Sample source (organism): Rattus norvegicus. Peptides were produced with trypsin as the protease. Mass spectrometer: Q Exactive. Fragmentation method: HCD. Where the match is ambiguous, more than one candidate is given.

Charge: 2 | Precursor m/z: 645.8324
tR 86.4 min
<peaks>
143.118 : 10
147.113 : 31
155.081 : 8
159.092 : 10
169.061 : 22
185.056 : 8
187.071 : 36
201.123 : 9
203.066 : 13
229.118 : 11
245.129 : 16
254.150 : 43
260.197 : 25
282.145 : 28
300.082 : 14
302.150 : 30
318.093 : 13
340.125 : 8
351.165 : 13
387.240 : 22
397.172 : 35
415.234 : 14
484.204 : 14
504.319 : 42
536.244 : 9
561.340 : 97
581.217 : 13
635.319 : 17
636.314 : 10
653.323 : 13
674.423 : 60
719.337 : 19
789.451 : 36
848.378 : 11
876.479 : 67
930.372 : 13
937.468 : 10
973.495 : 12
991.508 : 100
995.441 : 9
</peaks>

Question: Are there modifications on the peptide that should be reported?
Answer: No, there is none to report.

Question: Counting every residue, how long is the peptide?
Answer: 12 residues in total.

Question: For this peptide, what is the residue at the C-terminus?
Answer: Lysine [K].

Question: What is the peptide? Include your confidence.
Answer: EGIDSDIGPFIK
Conf.: 0.99

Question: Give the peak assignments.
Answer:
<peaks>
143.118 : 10 [n/a]
147.113 : 31 [y(1)]
155.081 : 8 [internal GP]
159.092 : 10 [n/a]
169.061 : 22 [b(2)-H2O]
185.056 : 8 [n/a]
187.071 : 36 [b(2)]
201.123 : 9 [internal ID-CO]
203.066 : 13 [n/a]
229.118 : 11 [internal ID]
245.129 : 16 [internal PF]
254.150 : 43 [n/a]
260.197 : 25 [y(2)]
282.145 : 28 [b(3)-H2O]
300.082 : 14 [internal DSD-H2O]
302.150 : 30 [internal GPF]
318.093 : 13 [internal DSD]
340.125 : 8 [n/a]
351.165 : 13 [n/a]
387.240 : 22 [n/a]
397.172 : 35 [b(4)-H2O]
415.234 : 14 [internal IGPF]
484.204 : 14 [b(5)-H2O]
504.319 : 42 [y(4)]
536.244 : 9 [n/a]
561.340 : 97 [y(5)]
581.217 : 13 [n/a]
635.319 : 17 [n/a]
636.314 : 10 [n/a]
653.323 : 13 [n/a]
674.423 : 60 [y(6)]
719.337 : 19 [n/a]
789.451 : 36 [y(7)]
848.378 : 11 [n/a]
876.479 : 67 [y(8)]
930.372 : 13 [n/a]
937.468 : 10 [n/a]
973.495 : 12 [y(9)-H2O]
991.508 : 100 [y(9)]
995.441 : 9 [n/a]
</peaks>
Another precursor seems to contribute: SDHLTVVNAFEGWEEAK (3+), giving b(2) 203.07, b(3) 340.13, b(6) 653.32, y(6) 719.34, y(7) 848.38, b(9) 937.47, y(8) 995.44